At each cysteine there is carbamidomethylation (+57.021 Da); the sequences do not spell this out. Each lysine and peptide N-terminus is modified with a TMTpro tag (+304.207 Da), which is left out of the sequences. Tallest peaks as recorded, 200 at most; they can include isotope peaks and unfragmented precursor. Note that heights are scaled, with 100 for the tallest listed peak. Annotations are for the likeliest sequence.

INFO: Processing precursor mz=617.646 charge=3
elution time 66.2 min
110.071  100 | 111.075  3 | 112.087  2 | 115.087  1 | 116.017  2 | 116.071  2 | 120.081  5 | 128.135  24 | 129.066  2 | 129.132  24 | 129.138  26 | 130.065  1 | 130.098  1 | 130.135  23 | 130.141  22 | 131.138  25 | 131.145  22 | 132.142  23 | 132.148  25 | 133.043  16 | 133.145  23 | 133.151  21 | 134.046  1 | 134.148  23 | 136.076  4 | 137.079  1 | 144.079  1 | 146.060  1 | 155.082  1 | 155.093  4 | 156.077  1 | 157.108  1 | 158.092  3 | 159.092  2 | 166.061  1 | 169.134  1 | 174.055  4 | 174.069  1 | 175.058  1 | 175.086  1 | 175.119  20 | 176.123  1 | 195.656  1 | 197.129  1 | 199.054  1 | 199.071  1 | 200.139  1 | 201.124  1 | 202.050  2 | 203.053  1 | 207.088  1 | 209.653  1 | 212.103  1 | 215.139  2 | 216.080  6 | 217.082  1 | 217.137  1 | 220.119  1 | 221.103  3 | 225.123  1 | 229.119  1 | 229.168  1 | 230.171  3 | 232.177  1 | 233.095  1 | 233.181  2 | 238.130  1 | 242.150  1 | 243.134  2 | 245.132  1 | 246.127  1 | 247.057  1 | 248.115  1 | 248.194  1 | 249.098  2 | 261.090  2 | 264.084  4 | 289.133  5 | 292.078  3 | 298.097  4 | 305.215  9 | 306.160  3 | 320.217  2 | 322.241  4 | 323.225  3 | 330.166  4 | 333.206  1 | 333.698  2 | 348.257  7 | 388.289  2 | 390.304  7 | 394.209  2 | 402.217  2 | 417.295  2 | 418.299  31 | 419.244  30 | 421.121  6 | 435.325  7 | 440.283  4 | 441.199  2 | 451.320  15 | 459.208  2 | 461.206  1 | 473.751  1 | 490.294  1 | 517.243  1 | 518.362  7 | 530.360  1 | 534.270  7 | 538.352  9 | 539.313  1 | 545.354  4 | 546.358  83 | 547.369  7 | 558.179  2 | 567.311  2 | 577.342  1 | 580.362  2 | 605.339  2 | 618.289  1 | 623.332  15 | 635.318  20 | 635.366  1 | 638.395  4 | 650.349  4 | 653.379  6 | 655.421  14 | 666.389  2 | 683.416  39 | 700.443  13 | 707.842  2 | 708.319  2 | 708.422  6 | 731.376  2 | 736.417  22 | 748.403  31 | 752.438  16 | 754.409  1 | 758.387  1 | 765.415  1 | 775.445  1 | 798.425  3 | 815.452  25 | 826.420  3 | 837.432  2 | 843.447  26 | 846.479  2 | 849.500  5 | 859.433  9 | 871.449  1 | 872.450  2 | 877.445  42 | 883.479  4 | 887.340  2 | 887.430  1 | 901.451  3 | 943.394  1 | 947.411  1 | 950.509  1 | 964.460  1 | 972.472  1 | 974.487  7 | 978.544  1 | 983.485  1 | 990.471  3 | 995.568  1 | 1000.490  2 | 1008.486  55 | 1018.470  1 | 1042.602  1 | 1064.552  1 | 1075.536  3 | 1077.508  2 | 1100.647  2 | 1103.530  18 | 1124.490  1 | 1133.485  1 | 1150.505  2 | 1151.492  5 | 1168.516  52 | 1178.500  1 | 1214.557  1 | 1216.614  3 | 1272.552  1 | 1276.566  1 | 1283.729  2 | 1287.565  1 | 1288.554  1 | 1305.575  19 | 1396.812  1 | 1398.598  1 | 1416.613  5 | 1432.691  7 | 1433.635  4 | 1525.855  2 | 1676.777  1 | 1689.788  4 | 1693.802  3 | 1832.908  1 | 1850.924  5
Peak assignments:
175.119: y1
306.160: y2
419.244: y3
534.270: y4
635.318: y5
748.403: y6
877.445: y7
1008.486: y8
1168.516: y9
1305.575: y10
1433.635: y11
418.299: b1
546.358: b2
683.416: b3
843.447: b4
974.487: b5
1103.530: b6
1216.614: b7
1432.691: b9
157.108: y1-H2O
158.092: y1-NH3
289.133: y2-NH3
402.217: y3-NH3
517.243: y4-NH3
731.376: y6-NH3
859.433: y7-H2O
990.471: y8-H2O
1150.505: y9-H2O
1151.492: y9-NH3
1287.565: y10-H2O
1288.554: y10-NH3
1416.613: y11-NH3
708.319: y11-H2O^2+
666.389: b3-NH3
333.206: b3-H2O^2+
333.698: b3-NH3^2+
826.420: b4-NH3
707.842: b9-H2O^2+
390.304: a1
518.362: a2
655.421: a3
815.452: a4
1075.536: a6
1850.924: precursor
197.129: int(LT-H2O)
199.071: int(TD-H2O)
201.124: int(DL-CO)
215.139: int(LT)
217.082: int(TD)
217.137: int(LM-CO)
225.123: int(EL-H2O)
229.119: int(DL)
233.095: int(ME-CO)
243.134: int(EL)
245.132: int(LM)
261.090: int(ME)
264.084: int(CM-CO)
292.078: int(CM)
298.097: int(HC)
330.166: int(LTD)
421.121: int(CME)
459.208: int(ELTD)
461.206: int(TDLM)
558.179: int(HCME)
110.071: imm(H)
112.087: imm(R-NH3)
133.043: imm(C(cam))
305.215: tag ion
128.135: reporter ion
129.132: reporter ion
129.138: reporter ion
130.135: reporter ion
130.141: reporter ion
131.138: reporter ion
131.145: reporter ion
132.142: reporter ion
132.148: reporter ion
133.145: reporter ion
133.151: reporter ion
134.148: reporter ion
111.075: imm(H) isotope
134.046: imm(C(cam)) isotope
176.123: y1 isotope
Assignment: LQHCMELTDLMR
Assignment confidence: 99%
Modified residues: only the fixed ones | Calculated monoisotopic mass: 1849.9173 Da | Matched intensity: 78% | Cleavages seen: 11 of 11 | Source protein: DUF155 domain-containing protein (Rmnd1, Q1W176) | Location: 407-418 | Organism: Rattus norvegicus | Residues whose order the peaks leave open: none

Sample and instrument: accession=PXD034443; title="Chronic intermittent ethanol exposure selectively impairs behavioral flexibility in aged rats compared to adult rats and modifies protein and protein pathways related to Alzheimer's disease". Origin (species): Rattus norvegicus. Sample conditions: material: hippocampus; time: aged (70 weeks old at start); tmt mix: ethanol gavage and water gavage rats; fraction: 4. Protease for the digest: trypsin. The instrument was Q Exactive HF.